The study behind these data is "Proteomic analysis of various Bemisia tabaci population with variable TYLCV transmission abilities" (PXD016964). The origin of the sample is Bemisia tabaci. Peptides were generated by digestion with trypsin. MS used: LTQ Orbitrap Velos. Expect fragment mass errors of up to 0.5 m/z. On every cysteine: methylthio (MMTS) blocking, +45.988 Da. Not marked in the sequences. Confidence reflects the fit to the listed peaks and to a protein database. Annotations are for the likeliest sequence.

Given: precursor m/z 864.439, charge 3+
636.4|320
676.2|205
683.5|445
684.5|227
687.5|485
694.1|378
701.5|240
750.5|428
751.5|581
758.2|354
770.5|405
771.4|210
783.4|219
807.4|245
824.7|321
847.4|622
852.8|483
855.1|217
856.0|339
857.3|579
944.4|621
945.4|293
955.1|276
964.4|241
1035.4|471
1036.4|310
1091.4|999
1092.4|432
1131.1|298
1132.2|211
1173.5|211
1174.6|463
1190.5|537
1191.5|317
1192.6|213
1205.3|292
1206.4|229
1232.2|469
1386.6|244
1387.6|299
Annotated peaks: y11 = 1091.4 | y10 = 944.4 | y9 = 857.3 | y12 = 1190.5 | y23 2+ = 1232.2 | y22 2+ or b22 2+ = 1174.6 | y7 = 683.5 | y11 isotope = 1092.4 | y8 = 770.5 | y14 2+ = 694.1 | y15 2+ = 758.2 | b14 2+ = 824.7 | y12 isotope = 1191.5 | b21 2+ = 1131.1 | y10 isotope = 945.4 | b10 = 1205.3 | b17 2+ = 955.1 | y14 = 1386.6 | b12 2+ = 701.5 | b10 isotope = 1206.4 | y7 isotope = 684.5 | y22 3+ or b22 3+ = 783.4 | y17-H2O 2+ = 855.1 | y12-NH3 = 1173.5 | y8 isotope = 771.4
Sequence: KDEETFDPDKPVVFSSSPAAISPK
Assignment confidence: 90%
Modified residues: none | Intensity explained: 63% | Bond coverage: 10 of 23 | Protein: Uncharacterized protein (BEMITA_LOCUS13529, A0A9P0AND9) | Protein's organism: Bemisia tabaci | Observed mass: 2590.295 Da